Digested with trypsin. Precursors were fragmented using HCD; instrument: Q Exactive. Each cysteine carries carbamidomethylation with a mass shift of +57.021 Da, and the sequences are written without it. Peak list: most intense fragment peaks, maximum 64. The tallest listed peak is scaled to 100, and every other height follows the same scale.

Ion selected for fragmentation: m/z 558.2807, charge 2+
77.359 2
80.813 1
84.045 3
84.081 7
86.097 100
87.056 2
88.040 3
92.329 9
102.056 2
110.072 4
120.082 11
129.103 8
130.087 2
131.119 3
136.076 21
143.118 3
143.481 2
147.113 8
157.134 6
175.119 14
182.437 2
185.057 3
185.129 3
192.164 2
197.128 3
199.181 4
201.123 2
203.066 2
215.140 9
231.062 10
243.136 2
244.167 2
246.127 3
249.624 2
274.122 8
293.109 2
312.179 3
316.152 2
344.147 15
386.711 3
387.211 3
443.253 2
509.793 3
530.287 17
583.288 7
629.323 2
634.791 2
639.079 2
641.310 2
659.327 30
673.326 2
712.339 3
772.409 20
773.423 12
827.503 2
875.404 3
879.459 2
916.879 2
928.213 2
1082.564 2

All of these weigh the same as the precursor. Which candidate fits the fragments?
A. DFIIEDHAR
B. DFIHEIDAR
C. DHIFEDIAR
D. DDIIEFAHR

Choose D, DDIIEFAHR.

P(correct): 99%
Peak identities: E-H2O immonium 84.045; L/I immonium 86.097; a1 88.040; E immonium 102.056; H immonium 110.072; F immonium 120.082; y1 175.119; a2 203.066; internal IE-CO 215.140; b2 231.062; internal IE 243.136; y2 312.179; a3 316.152; b3 344.147; y6++ 386.711; y7++ 443.253; y4 530.287; y5 659.327; y6 772.409